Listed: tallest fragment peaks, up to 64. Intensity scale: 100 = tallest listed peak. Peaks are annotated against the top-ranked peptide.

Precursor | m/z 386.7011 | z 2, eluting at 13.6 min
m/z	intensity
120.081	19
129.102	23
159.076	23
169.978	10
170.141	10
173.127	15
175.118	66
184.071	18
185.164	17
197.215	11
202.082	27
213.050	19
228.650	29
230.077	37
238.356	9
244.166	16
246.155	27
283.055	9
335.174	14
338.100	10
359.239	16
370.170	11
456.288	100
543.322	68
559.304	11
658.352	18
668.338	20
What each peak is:
175.118,y1 +R
246.155,y2 +A
359.239,y3 +L
456.288,y4 +P
228.650,y4 2+
543.322,y5 +S
658.352,y6 +D
230.077,b2 +ND
213.050,b2-NH3
202.082,a2
Call: NDSPLAR (near certain)
PTMs: none | Elemental formula: C31H53N11O12 | Calculated mass: 771.3875 Da | Error: +0.2 ppm | Matched intensity: 62% | Backbone bonds with an ion: 6 of 6 | Protein: Transcription termination factor 2 (CELE_T23H2.3, P91494) | Location: 541-547

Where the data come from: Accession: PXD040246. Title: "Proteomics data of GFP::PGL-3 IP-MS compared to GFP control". The sample was obtained from Caenorhabditis elegans. Sample details: material: embryos; treatment: heat stress (26 °C); extract: GFP-Trap immunoprecipitation. The peptides result from digestion with trypsin. Instrument used: Orbitrap Exploris 480. Fragmentation used: HCD.